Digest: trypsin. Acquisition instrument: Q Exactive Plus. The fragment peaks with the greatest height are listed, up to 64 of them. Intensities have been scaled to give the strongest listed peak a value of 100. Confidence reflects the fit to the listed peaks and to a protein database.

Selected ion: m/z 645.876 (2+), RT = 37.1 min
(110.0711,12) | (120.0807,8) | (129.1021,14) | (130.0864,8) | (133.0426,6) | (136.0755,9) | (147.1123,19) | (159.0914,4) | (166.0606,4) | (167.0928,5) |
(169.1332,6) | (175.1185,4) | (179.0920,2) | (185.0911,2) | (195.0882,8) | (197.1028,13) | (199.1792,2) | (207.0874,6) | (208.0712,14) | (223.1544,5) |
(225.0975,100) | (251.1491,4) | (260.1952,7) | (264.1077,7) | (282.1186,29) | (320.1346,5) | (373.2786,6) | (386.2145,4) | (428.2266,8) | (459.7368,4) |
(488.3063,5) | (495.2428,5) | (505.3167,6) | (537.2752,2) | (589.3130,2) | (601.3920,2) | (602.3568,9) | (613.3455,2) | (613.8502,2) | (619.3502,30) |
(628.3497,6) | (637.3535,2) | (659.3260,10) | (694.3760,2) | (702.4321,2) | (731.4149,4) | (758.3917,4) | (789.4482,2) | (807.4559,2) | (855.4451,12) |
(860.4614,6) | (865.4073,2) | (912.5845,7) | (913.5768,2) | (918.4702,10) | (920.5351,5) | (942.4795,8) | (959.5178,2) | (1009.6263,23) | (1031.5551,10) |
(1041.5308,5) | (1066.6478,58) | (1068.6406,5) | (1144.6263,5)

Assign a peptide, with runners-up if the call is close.
SHGPPLTLDLIK - 99%

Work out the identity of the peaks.
y1 +K at 147.11, y2 +I at 260.20, y3 +L at 373.28, y4 +D at 488.31, y5 +L at 601.39, y6 +T at 702.43, y8 +PL at 912.58, y9 +P at 1009.63, y9 2+ at 505.32, y10 +G at 1066.65, y11 2+ +H at 602.36, b2 +SH at 225.10, b3 +G at 282.12, b6 +PPL at 589.31, b9 +TLD at 918.47, b9 2+ at 459.74, b10 +L at 1031.56, b11 +I at 1144.63, y1-H2O at 129.10, y1-NH3 at 130.09, b2-H2O at 207.09, b3-H2O at 264.11, a2 at 197.10, parent-NH3 2+ at 637.35, int(HG-CO) at 167.09, int(HG) at 195.09, immonium H at 110.07

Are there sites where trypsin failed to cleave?
There are none.